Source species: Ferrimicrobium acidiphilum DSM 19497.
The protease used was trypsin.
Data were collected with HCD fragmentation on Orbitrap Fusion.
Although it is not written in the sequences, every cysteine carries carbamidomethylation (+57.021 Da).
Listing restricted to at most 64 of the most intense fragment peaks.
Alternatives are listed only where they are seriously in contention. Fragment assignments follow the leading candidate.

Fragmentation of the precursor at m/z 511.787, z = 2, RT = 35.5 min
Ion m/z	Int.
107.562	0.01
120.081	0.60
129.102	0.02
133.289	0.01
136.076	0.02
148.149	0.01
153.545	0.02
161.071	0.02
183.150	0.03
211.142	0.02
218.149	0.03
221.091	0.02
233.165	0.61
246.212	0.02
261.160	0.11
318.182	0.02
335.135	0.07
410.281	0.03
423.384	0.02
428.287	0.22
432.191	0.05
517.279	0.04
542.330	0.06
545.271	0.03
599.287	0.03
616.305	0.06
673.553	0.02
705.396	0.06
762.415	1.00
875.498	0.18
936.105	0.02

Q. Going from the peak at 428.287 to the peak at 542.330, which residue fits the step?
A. The peaks are 114.043 apart, matching asparagine (N) with residue mass 114.043.

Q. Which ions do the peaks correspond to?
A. 218.149 -> y2 +AK, 428.287 -> y4 +PI, 542.330 -> y5 +N, 705.396 -> y6 +Y, 762.415 -> y7 +G, 875.498 -> y8 +L, 261.160 -> b2 +FL, 318.182 -> b3 +G, 129.102 -> y1-H2O, 233.165 -> a2, 221.091 -> internal-GY, 335.135 -> internal-GYN, 432.191 -> internal-GYNP, 120.081 -> imm(F), 136.076 -> imm(Y)

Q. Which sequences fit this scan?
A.
1. FLGYNPIAK | very strong

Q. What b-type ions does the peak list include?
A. b2 and b3.

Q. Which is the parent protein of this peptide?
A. Antiseptic resistance protein (qacA3, A0A0D8FUK7), residues 499 to 507.

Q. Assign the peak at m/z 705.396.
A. Ion: y6. m/z: 705.396. Corresponds to the last 6 residues (YNPIAK), charge 1+.

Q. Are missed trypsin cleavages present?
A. No missed sites.